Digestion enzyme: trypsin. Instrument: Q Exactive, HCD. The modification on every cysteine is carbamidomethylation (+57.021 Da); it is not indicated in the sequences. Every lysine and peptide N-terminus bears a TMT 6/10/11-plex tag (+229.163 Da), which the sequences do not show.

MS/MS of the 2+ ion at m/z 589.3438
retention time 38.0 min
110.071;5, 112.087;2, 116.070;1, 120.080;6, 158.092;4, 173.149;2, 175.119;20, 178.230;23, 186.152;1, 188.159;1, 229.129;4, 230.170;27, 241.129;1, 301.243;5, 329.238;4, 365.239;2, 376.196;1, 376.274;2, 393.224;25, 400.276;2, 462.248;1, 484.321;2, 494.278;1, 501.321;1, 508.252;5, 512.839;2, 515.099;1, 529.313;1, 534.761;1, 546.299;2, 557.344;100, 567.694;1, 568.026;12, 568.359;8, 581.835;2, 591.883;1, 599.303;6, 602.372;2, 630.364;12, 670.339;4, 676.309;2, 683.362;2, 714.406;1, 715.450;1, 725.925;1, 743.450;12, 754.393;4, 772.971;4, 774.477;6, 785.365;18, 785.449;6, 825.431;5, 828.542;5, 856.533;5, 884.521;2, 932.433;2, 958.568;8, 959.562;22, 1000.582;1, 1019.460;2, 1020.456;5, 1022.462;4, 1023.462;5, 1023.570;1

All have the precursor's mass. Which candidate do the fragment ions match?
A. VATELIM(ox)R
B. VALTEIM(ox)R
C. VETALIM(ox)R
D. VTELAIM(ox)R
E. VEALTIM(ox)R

A, namely VATELIM(ox)R. Ion types: b and y; matched: 7 for A, 5 for B, 5 for C, 4 for D and 5 for E.

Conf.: 0.99
Marked peaks: 112.09 is immonium R-17 | 158.09 is y1-17 | 175.12 is y1 | 230.17 is intact tag | 301.24 is a1 | 329.24 is b1 | 400.28 is b2 | 484.32 is y4-64 | 501.32 is b3 | 557.34 is p-64^2+ | 602.37 is a4 | 630.36 is b4 | 715.45 is a5 | 743.45 is b5 | 785.45 is y7-64 | 828.54 is a6 | 856.53 is b6